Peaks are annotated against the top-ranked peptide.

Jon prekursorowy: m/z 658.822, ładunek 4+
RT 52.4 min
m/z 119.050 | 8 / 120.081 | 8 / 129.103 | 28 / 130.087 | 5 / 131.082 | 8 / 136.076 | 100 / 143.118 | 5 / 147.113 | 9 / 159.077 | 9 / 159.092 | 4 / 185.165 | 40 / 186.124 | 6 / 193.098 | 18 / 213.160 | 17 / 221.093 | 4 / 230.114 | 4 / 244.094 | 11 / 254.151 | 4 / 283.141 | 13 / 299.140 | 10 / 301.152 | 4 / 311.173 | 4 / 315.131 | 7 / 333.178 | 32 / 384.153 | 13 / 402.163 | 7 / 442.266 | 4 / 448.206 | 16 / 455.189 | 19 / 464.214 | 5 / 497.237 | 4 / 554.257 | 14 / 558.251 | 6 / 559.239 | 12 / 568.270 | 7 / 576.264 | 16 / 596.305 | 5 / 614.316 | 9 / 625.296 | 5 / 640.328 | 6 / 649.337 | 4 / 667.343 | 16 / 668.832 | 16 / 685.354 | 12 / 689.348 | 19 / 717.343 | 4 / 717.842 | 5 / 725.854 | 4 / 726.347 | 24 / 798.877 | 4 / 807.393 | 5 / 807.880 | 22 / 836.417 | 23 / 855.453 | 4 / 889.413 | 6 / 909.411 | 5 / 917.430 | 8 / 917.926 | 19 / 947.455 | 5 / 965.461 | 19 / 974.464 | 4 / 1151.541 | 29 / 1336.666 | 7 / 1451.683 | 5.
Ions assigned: 147.113: y1, 333.178: y3, 448.206: y4, 576.264: y5, 689.348: y6, 836.417: y7, 965.461: y8, 1151.541: y9, 640.328: y10++, 1336.666: y11, 668.832: y11++, 1451.683: y12, 726.347: y12++, 807.880: y13++, 889.413: y14++, 917.926: y15++, 974.464: y16++, 213.160: b2, 442.266: b5, 614.316: b7, 685.354: b8, 855.453: b10, 129.103: y1-H2O, 130.087: y1-NH3, 558.251: y5-H2O, 559.239: y5-NH3, 947.455: y8-H2O, 717.343: y12-H2O++, 798.877: y13-H2O++, 909.411: y15-NH3++, 596.305: b7-H2O, 667.343: b8-H2O, 185.165: a2, 131.082: int(SA-CO), 159.077: int(SA), 186.124: int(GK), 193.098: int(GY-CO), 221.093: int(GY), 230.114: int(SAA), 244.094: int(QD), 301.152: int(N[+0.9840]GK), 315.131: int(AAGD), 464.214: int(YN[+0.9840]GK), 497.237: int(LGYY), 120.081: imm. F, 136.076: imm. Y, 159.092: imm. W, 717.842: y12-H2O++ M+1
Proposed peptides:
1) VLSAAGDALGYYN[+0.9840]GKWEFLQDGEK (confidence 99%)
PTMs: deamidation on N13
Chemical formula: C120H174N28O39
Explained intensity: 83%
Protein's organism: Homo sapiens
Order taken from the database: V1-L2, S3-A5, G6-D7, G22-E23

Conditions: The sample comes from Homo sapiens. Fragmentation = HCD.